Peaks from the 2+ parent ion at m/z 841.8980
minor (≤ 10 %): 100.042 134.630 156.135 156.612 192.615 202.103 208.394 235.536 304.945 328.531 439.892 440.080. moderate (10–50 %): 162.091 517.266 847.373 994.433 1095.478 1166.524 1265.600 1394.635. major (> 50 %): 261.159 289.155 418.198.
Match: [Delta:H(2)C(2)]-VYEVATFYTMYNR
Est. probability: 75%
Precursor neutral mass: 1681.781 Da
Labelled peaks:
261.159	a2
289.155	b2
418.198	b3
517.266	b4
847.373	y6
994.433	y7
1095.478	y8
1166.524	y9
1265.600	y10
1394.635	b11

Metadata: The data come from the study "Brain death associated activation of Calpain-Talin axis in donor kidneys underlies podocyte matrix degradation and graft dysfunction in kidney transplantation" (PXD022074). Material from Homo sapiens was analysed. The sample: run type: fraction series; material: kidney cortex biopsy, pooled; fraction: gel slice 20. The peptides come from proteins digested with trypsin. Measurements were performed with Q Exactive HF as the instrument.